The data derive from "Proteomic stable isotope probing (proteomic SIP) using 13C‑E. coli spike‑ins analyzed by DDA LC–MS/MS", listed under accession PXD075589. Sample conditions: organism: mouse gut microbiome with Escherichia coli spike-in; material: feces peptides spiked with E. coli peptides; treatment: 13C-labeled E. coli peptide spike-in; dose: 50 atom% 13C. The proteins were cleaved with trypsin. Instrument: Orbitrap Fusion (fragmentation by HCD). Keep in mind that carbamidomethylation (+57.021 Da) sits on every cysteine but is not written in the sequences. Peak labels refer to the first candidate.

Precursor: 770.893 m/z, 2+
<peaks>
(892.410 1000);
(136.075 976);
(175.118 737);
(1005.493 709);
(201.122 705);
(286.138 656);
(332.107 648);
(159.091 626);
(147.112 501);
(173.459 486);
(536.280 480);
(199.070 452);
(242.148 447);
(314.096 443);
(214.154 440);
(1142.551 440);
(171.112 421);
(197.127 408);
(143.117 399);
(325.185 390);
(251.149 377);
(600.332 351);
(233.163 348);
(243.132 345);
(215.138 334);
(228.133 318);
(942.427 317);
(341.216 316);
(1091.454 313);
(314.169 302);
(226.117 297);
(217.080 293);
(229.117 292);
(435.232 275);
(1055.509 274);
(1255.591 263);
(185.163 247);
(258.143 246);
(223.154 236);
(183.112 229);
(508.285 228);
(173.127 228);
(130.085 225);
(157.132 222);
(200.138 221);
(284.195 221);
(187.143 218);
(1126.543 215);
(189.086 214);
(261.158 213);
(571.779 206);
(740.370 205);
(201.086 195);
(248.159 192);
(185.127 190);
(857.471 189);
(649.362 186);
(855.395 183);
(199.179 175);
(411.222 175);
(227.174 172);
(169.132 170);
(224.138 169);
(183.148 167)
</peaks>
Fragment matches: 175.118 is y_1 | 892.410 is y_7 | 1005.493 is y_8 | 1142.551 is y_9 | 571.779 is y_9++ | 286.138 is b_3 | 536.280 is b_5 | 649.362 is b_6 | 325.185 is b_6++ | 258.143 is a_3 | 508.285 is a_5 | 284.195 is internal-GLL | 159.091 is W immonium
Sequence: DGLLHISEISWDR 90%
Mods: none; Calculated mass: 1539.7682 Da; Matched intensity: 28%; Observed mass: 1539.771 Da